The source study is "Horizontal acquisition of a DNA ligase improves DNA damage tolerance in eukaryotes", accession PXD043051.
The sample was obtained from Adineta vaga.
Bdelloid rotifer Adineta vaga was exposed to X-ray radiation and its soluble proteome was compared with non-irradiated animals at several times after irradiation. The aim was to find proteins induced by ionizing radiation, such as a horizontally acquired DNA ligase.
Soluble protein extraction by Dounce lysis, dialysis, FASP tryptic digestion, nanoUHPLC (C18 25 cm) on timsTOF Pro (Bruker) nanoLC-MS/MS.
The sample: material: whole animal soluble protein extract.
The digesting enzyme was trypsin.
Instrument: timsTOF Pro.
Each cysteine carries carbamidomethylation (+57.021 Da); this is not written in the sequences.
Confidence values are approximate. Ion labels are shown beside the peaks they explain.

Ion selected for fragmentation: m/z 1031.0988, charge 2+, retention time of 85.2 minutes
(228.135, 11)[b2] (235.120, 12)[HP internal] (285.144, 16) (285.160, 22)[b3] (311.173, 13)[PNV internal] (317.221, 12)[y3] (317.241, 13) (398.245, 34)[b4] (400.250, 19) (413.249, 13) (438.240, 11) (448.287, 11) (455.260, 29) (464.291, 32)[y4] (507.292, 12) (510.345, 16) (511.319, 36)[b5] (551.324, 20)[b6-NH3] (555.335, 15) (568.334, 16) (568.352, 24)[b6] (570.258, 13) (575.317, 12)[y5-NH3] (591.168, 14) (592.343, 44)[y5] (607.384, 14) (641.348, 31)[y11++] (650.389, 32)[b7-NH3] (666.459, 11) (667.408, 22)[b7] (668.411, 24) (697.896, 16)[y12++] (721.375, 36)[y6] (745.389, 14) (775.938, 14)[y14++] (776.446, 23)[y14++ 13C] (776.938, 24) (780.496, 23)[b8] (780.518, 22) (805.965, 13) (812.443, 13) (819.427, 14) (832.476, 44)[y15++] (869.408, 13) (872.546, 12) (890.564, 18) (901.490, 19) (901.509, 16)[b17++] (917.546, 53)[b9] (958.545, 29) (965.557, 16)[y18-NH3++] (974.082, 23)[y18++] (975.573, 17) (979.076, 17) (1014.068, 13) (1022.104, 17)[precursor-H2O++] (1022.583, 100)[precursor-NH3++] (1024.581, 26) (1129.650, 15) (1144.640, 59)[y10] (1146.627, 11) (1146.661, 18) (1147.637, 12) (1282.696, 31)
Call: NIGIIGVLHPNVIEQFGLK [0.99]
Modified residues: none | Precursor mass error: +2.3 ppm | Termini: one end was not made by the enzyme | Residues the ladder does not order: P10-I13, L18-K19